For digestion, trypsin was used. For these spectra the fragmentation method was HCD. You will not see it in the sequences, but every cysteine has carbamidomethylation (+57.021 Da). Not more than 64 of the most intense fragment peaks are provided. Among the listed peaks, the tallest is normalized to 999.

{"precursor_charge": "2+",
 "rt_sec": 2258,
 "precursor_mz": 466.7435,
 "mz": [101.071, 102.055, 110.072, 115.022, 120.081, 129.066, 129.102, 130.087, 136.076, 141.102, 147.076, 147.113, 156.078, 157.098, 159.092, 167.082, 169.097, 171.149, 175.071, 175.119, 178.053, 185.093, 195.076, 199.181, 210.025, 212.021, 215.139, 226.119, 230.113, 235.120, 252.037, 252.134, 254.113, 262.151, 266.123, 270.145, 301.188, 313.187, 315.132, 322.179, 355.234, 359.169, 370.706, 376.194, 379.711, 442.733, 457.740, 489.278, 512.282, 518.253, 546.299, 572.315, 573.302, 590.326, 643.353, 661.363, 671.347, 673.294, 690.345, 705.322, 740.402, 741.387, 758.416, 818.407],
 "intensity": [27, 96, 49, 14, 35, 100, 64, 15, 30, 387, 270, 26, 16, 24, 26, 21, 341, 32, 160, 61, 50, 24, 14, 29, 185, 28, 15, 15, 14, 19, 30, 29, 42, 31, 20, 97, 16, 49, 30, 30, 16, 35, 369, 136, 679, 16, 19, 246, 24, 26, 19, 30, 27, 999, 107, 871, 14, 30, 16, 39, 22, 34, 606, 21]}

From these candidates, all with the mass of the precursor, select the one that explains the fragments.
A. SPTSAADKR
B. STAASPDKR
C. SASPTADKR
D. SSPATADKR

D (SSPATADKR). For the b and y ions, the match counts are 3 for A, 1 for B, 3 for C and 7 for D.

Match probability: 99%
Fragment annotation: 141.102 [internal PA-CO], 147.076 [a2], 157.098 [internal SP-CO], 167.082 [internal SP-H2O], 169.097 [internal PA], 175.071 [b2], 175.119 [y1], 185.093 [internal SP], 252.134 [internal PAT-H2O], 254.113 [b3-H2O], 270.145 [internal PAT], 322.179 [y6-H2O(2+)], 370.706 [y7-H2O(2+)], 379.711 [y7(2+)], 457.740 [precursor-H2O(2+)], 489.278 [y4], 572.315 [y5-H2O], 573.302 [y5-NH3], 590.326 [y5], 643.353 [y6-H2O], 661.363 [y6], 740.402 [y7-H2O], 741.387 [y7-NH3], 758.416 [y7]